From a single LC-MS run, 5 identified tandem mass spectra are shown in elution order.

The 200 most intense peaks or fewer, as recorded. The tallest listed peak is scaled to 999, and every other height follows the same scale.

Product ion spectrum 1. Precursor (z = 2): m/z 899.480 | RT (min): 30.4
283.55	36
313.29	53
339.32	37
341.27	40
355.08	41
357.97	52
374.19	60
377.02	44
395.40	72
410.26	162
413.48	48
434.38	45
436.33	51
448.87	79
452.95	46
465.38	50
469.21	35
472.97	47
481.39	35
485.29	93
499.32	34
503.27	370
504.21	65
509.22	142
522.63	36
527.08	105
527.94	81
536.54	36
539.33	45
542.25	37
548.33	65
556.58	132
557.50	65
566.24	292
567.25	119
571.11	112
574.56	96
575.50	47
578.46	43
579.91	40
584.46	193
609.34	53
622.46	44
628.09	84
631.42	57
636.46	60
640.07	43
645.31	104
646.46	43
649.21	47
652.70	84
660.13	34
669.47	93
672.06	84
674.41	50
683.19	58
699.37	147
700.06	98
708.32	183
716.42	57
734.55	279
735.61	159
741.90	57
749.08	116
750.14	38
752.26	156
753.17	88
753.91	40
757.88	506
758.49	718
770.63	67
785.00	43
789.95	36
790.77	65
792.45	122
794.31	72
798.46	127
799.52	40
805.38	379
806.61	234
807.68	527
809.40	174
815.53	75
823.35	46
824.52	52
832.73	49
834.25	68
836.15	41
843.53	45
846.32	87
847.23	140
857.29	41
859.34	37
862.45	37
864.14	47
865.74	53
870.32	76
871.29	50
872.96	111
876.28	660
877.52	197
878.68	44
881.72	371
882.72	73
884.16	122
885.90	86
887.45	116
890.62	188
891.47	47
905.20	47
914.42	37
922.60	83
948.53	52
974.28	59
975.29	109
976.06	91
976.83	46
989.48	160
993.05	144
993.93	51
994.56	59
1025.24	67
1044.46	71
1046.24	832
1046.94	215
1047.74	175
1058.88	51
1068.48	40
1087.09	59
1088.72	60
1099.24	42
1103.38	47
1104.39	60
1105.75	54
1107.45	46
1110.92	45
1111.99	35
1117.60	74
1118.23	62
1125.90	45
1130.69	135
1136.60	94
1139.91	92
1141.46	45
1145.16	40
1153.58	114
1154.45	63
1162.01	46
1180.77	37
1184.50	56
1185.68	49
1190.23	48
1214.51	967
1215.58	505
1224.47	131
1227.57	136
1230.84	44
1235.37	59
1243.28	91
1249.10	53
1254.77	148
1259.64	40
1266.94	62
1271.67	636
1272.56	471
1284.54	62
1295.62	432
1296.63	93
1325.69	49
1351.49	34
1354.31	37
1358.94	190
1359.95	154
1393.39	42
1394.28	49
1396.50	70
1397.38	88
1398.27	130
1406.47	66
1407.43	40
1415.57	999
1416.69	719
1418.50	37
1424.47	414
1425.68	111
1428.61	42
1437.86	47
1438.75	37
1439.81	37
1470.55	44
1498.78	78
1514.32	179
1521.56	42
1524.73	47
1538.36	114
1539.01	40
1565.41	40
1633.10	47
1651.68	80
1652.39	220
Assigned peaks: 1415.57 (y15), 1214.51 (y12), 1046.24 (y10), 1416.69 (y15 isotope), 876.28 (y8), 1271.67 (y13), 807.68 (y17++), 757.88 (y16++), 1215.58 (y12 isotope), 1272.56 (y13 isotope), 1295.62 (b15), 1424.47 (b16), 805.38 (y7), 503.27 (y4), 566.24 (b7-H2O), 584.46 (b7), 890.62 (p-H2O++), 708.32 (y15++), 809.40 (b10), 989.48 (y9), 752.26 (b9), 509.22 (b6-H2O), 1224.47 (b14), 567.25 (b7-H2O isotope), 1153.58 (b13), 527.08 (b6), 645.31 (y6), 1296.63 (b15 isotope), 485.29 (y4-H2O), 753.17 (b9 isotope), 922.60 (b11), 1651.68 (b18), 1117.60 (y11), 504.21 (y4 isotope), 1154.45 (b13 isotope), 374.19 (y3), 646.46 (y6 isotope), 499.32 (a6)
Putative peptide: IAVVGSGPAGLAC(cam)AAELNK
Reliability: near certain
Alternatives: none close
Modified residues: carbamidomethylation on C13
Calculated monoisotopic mass: 1796.9455 Da
Bond coverage: 15 of 18
Order not shown by the fragments: I1-A2, G5-S6, L17-N18

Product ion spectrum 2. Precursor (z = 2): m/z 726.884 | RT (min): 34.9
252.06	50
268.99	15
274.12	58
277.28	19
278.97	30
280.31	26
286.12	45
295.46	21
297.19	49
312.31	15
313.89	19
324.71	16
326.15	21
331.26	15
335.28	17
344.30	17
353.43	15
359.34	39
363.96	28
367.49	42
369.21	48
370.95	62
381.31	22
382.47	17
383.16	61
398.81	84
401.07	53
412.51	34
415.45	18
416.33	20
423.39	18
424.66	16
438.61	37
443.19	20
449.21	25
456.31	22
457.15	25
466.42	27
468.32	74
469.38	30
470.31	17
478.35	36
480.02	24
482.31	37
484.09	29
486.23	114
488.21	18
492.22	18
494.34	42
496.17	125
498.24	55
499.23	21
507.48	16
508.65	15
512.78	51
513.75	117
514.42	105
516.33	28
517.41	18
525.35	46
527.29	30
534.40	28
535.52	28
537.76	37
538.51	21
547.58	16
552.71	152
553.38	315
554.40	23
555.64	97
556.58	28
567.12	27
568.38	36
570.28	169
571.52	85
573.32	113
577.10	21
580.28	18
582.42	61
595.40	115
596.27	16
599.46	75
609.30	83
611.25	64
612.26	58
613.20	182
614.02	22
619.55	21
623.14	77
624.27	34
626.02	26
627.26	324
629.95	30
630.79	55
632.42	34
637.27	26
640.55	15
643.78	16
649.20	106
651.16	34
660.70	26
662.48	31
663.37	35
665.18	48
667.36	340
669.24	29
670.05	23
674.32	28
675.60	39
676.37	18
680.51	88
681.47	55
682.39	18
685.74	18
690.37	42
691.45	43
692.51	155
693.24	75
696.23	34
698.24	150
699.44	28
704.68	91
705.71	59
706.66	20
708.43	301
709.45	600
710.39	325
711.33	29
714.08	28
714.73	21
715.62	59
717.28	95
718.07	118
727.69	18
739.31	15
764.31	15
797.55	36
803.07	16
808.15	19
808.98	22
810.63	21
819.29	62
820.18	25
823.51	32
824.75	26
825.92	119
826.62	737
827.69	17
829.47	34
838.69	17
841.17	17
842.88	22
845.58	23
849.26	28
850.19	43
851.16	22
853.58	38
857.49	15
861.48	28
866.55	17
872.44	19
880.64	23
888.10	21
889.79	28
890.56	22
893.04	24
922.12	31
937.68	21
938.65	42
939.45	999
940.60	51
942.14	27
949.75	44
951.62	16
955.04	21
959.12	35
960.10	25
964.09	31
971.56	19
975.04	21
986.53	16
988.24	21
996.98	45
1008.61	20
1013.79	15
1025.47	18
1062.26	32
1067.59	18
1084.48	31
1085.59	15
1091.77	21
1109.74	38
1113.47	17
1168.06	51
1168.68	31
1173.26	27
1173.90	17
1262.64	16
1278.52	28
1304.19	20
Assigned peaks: 939.45 (y9), 826.62 (y8), 627.26 (b6), 708.43 (b7-H2O), 613.20 (y12++ or y6-NH3), 496.17 (b5-H2O), 718.07 (p-H2O++), 486.23 (a5), 573.32 (y5), 514.42 (b5), 555.64 (y11++), 609.30 (b6-H2O), 383.16 (b4-H2O), 940.60 (y9 isotope), 369.21 (y3), 1109.74 (y11), 823.51 (b8), 516.33 (y4), 880.64 (b9), 326.15 (b3-H2O), 827.69 (y8 isotope)
Putative peptide: DLDGIIVPGGFGHR
Reliability: near certain
Alternatives: none close
Modified residues: none
Calculated monoisotopic mass: 1451.7521 Da
Bond coverage: 7 of 13
Order not shown by the fragments: D1-D3, G4-I5, V7-P8, G12-R14

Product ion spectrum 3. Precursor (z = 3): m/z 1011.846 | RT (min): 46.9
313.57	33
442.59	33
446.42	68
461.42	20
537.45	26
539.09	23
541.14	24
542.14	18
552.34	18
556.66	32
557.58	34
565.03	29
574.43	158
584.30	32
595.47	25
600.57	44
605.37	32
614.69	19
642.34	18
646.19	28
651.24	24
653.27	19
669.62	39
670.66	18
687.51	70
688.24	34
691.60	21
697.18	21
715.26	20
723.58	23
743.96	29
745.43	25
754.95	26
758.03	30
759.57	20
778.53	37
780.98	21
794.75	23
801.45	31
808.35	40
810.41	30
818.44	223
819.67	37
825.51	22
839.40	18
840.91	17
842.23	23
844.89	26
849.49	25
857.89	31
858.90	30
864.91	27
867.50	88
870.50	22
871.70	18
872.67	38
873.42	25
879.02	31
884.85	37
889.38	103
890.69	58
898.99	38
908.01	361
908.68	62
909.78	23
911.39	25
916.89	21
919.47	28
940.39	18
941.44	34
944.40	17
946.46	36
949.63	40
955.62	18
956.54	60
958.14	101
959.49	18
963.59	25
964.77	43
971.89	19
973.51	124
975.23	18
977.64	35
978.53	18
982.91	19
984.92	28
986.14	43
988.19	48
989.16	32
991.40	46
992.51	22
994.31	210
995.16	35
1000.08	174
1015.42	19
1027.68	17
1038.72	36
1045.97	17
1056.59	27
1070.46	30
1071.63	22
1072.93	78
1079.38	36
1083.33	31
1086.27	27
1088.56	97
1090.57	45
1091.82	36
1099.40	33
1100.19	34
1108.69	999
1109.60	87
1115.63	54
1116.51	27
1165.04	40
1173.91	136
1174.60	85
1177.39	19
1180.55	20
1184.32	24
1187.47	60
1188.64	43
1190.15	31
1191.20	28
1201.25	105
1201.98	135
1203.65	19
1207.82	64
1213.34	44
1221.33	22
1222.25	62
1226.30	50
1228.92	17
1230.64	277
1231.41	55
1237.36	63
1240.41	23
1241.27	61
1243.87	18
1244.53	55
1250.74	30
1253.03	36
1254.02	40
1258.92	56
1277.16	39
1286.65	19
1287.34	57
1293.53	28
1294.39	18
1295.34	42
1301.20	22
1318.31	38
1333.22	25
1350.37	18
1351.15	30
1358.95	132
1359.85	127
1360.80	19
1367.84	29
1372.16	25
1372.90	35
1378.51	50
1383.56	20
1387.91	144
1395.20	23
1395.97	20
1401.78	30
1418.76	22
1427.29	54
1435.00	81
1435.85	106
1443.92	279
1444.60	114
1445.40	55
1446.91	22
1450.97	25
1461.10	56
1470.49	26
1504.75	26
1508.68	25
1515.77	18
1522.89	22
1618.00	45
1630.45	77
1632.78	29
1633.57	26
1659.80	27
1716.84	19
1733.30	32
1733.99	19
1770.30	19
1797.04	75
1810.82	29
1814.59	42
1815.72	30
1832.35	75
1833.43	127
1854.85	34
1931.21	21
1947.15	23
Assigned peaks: 1108.69 (b23++), 908.01 (b19-H2O++ or y18-H2O++), 1443.92 (y29-H2O++ or b29++), 1230.64 (b25++ or a13), 818.44 (y7), 994.31 (y20-H2O++ or y20-NH3++), 1000.08 (b21-H2O++), 574.43 (y5), 1387.91 (b28++), 1173.91 (b24++), 1358.95 (y27-H2O++ or b27++), 973.51 (b20++), 889.38 (y8), 1088.56 (y10), 867.50 (b18++), 687.51 (y6), 1401.78 (y13), 1632.78 (b17)
Putative peptide: EVATQTNDVAGDGTTTATVLAQAMIQEGLK
Reliability: very likely
Alternatives: none close
Modified residues: none
Calculated monoisotopic mass: 3032.4972 Da
Bond coverage: 8 of 29
Order not shown by the fragments: E1-A17, V19-L20, A21-Q22, Q26-G28, L29-K30

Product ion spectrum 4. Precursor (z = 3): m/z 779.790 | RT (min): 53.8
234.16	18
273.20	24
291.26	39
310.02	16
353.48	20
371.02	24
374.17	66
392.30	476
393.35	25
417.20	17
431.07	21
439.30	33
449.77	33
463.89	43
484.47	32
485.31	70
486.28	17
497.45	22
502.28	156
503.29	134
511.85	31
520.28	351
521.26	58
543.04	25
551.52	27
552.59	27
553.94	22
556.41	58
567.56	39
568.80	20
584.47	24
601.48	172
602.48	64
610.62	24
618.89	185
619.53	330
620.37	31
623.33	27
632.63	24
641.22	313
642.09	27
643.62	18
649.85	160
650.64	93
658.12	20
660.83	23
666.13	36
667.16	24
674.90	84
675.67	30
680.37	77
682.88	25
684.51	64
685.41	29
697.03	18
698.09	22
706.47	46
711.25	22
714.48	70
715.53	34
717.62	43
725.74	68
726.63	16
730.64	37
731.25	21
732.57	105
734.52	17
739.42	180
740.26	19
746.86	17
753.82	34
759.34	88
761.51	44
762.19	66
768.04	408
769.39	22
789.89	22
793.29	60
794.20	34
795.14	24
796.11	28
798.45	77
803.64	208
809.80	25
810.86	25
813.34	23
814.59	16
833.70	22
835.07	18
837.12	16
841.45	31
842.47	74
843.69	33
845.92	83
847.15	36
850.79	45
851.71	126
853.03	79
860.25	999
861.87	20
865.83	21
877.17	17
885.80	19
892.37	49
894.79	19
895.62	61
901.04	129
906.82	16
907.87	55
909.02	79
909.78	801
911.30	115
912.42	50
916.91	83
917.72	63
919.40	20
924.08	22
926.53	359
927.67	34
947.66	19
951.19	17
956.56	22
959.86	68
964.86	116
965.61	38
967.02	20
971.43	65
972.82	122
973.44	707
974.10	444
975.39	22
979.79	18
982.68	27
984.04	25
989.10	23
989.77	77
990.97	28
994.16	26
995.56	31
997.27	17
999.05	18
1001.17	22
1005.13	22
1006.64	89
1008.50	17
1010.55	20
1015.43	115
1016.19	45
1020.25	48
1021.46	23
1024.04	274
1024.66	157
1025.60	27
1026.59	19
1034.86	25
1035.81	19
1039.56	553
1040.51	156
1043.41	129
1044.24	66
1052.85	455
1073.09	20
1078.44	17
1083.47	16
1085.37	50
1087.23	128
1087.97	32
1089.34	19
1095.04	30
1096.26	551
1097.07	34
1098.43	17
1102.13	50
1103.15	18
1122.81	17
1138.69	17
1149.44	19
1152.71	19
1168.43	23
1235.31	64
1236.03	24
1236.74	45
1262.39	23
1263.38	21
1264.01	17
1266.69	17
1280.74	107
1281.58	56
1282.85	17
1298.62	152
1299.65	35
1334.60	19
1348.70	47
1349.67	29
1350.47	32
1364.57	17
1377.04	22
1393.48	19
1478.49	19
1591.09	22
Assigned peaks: 860.25 (b15++ or y8), 909.78 (b16++), 973.44 (b17++), 1039.56 (b9), 1096.26 (b20++), 392.30 (y4), 1052.85 (b19++), 926.53 (b8), 520.28 (y5), 619.53 (y6), 1024.04 (b18++), 803.64 (b14++), 739.42 (b13++), 601.48 (y11++), 649.85 (y12++), 502.28 (y5-H2O), 1040.51 (b9 isotope), 1298.62 (y12), 1087.23 (b20-H2O++), 1015.43 (b18-H2O++ or b18-NH3++), 1280.74 (y12-H2O), 732.57 (y7), 674.90 (b12++), 684.51 (b6), 521.26 (y5 isotope), 556.41 (b5), 1281.58 (y12-H2O isotope), 1348.70 (b12), 291.26 (y3), 1299.65 (y12 isotope), 927.67 (b8 isotope), 620.37 (y6 isotope), 685.41 (b6 isotope), 1349.67 (b12 isotope), 393.35 (y4 isotope), 813.34 (b7)
Putative peptide: KISNIQEILPVLEQIVQTGSK
Reliability: near certain
Alternatives: none close
Modified residues: none
Calculated monoisotopic mass: 2336.3315 Da
Bond coverage: 15 of 20
Order not shown by the fragments: K1-I5, V11-L12

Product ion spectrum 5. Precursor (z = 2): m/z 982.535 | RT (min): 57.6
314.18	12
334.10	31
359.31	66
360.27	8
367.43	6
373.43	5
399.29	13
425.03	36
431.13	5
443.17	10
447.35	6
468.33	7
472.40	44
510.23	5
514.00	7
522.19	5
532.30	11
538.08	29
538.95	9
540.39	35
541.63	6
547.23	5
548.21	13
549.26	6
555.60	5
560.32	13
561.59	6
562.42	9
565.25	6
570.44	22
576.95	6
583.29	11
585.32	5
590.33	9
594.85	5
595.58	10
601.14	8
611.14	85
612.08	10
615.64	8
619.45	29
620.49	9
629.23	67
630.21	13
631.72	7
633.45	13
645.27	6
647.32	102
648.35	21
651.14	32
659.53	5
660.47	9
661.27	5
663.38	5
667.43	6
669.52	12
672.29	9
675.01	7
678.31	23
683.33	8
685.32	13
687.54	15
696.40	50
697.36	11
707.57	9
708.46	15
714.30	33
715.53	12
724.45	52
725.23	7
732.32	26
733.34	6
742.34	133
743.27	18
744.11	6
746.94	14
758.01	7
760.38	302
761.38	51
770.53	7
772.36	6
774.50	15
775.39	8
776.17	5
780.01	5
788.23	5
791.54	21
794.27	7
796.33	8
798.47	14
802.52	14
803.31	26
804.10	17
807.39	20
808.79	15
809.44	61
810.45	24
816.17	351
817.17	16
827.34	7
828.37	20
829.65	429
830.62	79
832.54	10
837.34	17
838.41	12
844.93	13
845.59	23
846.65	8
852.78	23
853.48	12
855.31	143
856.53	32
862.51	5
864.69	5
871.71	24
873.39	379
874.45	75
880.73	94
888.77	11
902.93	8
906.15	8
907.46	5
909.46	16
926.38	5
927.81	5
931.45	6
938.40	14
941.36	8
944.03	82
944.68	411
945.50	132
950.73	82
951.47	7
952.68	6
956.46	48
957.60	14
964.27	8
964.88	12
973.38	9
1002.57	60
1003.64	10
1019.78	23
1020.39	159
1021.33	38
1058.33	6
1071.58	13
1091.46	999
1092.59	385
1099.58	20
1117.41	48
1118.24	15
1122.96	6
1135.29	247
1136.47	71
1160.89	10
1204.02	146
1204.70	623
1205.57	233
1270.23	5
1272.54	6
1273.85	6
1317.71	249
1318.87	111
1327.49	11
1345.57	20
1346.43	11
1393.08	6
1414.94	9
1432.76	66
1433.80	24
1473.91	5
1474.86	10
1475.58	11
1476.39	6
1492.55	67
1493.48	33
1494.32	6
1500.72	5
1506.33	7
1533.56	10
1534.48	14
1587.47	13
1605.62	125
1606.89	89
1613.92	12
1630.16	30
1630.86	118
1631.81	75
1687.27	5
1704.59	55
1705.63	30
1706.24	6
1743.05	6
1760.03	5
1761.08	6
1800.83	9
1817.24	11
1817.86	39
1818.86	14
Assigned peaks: 1091.46 (y9), 1204.70 (y10), 829.65 (y7), 944.68 (y8), 1092.59 (y9 isotope), 873.39 (b8), 816.17 (y14++), 760.38 (b7), 1317.71 (y11), 1135.29 (b10), 1205.57 (y10 isotope), 1020.39 (b9), 855.31 (b8-H2O), 742.34 (b7-H2O), 945.50 (y8 isotope), 1605.62 (b14), 1630.86 (y14), 1318.87 (y11 isotope), 647.32 (b6), 880.73 (y15++), 830.62 (y7 isotope), 874.45 (b8 isotope), 1631.81 (y14 isotope), 1136.47 (b10 isotope), 1492.55 (b13), 629.23 (b6-H2O), 359.31 (y3), 1432.76 (y12), 1002.57 (b9-H2O), 761.38 (b7 isotope), 1117.41 (b10-H2O), 472.40 (y4), 1817.86 (b16), 1021.33 (b9 isotope), 1493.48 (b13 isotope), 714.30 (y6-H2O), 334.10 (b3), 619.45 (y5), 1433.80 (y12 isotope), 648.35 (b6 isotope), 743.27 (b7-H2O isotope), 1118.24 (b10-H2O isotope), 1818.86 (b16 isotope), 630.21 (b6-H2O isotope), 1003.64 (b9-H2O isotope), 620.49 (y5 isotope), 360.27 (y3 isotope)
Putative peptide: GM(ox)EPTDLLFDPLFIVIK
Reliability: very likely
Alternatives: none close
Modified residues: oxidation on M2
Calculated monoisotopic mass: 1963.0376 Da
Bond coverage: 12 of 16
Order not shown by the fragments: G1-M2, P4-T5, P11-L12, V15-I16

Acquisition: Species in the dataset: Acetobacterium wieringae and Anaerotignum neopropionicum DSM 3847. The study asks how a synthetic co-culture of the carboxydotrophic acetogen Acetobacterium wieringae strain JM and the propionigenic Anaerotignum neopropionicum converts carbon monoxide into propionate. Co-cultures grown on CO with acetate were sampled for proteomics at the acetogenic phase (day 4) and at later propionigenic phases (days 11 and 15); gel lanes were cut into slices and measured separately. Sample details: strain: Acetobacterium wieringae strain JM + Anaerotignum neopropionicum DSM 3847; material: cell pellet; treatment: carbon monoxide with 20 mM acetate; medium: basal medium with 1 mM formate, 0.1 g/L yeast extract, 20 mM acetate, CO/N2/CO2 (50:30:20) headspace; time: day 4; extract: SDS lysate, in-gel trypsin digest; fraction: gel slice 2. Cleaved with trypsin. Fragmentation by CID; spectra measured on LTQ Orbitrap. Low-resolution MS/MS; allow 0.5 m/z on fragment masses.